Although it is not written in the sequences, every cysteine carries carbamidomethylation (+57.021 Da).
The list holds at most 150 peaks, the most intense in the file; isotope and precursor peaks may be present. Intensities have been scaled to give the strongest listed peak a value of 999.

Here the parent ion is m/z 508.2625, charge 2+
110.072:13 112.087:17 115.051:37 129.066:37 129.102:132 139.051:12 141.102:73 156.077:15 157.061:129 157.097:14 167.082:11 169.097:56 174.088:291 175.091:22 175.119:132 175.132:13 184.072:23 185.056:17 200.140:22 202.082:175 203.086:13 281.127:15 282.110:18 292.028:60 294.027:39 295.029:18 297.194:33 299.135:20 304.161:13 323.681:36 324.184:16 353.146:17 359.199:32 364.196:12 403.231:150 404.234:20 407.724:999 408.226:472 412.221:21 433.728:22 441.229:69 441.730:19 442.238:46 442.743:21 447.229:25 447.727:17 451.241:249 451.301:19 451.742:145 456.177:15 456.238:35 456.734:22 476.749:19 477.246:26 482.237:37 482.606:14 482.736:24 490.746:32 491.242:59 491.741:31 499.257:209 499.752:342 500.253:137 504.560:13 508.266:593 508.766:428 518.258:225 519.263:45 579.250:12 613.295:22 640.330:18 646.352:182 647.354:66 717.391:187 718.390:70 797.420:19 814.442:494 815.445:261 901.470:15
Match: NSPAKDVER
Est. probability: 0.99
Next best: none in contention
Mods: none | Monoisotopic mass: 1014.5094 Da | Backbone bonds with an ion: 8 of 8 | Protein's organism: Burkholderia thailandensis | Residues the ladder does not order: none
Peak assignments:
175.119 y1+
304.161 y2+
403.231 y3+
518.258 y4+
646.352 y5+
323.681 y5++
717.391 y6+
359.199 y6++
814.442 y7+
407.724 y7++
901.470 y8+
451.241 y8++
202.082 b2+
299.135 b3+
613.295 b6+
797.420 y7-NH3+
442.238 y8-H2O++
184.072 b2-H2O+
185.056 b2-NH3+
281.127 b3-H2O+
282.110 b3-NH3+
353.146 b4-NH3+
174.088 a2+
499.257 precursor-H2O++
499.752 precursor-NH3++
508.266 precursor++
141.102 internal PA-CO
169.097 internal PA
200.140 internal AK
297.194 internal PAK
412.221 internal PAKD
640.330 internal PAKDVE
112.087 immonium R-NH3
175.091 a2+ isotope
203.086 b2+ isotope
324.184 y5++ isotope
404.234 y3+ isotope
408.226 y7++ isotope
442.743 y8-H2O++ isotope
451.742 y8++ isotope
500.253 precursor-NH3++ isotope
508.766 precursor++ isotope
519.263 y4+ isotope
647.354 y5+ isotope
718.390 y6+ isotope
815.445 y7+ isotope

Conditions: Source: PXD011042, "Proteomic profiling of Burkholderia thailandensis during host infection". Species in the dataset: Homo sapiens and Burkholderia thailandensis. The digestion used trypsin. Instrument of acquisition: Q Exactive.